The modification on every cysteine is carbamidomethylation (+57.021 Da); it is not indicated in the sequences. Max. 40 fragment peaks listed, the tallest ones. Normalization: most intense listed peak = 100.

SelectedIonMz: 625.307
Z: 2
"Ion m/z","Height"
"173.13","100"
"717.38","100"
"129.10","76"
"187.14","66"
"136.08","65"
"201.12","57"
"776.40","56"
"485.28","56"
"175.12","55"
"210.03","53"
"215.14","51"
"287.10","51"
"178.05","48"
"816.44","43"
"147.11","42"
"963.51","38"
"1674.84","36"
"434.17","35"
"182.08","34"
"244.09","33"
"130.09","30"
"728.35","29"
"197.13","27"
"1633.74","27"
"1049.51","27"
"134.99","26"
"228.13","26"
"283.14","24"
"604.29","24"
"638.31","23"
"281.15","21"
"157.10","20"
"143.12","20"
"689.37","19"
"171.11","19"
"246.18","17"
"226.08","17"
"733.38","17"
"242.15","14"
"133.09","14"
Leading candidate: (+43.01)-DQFVLQDDVK [0.85]
Mods: carbamylation on the N-terminus
Monoisotopic mass: 1248.5986 Da
Backbone bonds with an ion: 6 of 9
Observed mass: 1248.599 Da
Order not fixed by the main ion series: D1-Q2, Q6-D8
Marked peaks:
717.38 → y6
129.10 → y1-18
287.10 → b2
816.44 → y7
147.11 → y1
963.51 → y8
434.17 → b3
130.09 → y1-17
604.29 → y5
246.18 → y2

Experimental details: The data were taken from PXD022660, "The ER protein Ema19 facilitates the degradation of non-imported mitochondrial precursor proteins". Species listed for the study: Chlamydomonas reinhardtii and Saccharomyces cerevisiae. Sample conditions: material: cell lysate; medium: full medium with 2% glucose; extract: GFP-Trap co-immunoprecipitation, on-bead tryptic digest. Cleavage enzyme: trypsin. Data acquired on Q Exactive HF. Multiply charged fragments may be listed at their singly charged m/z, since the data were charge-deconvoluted.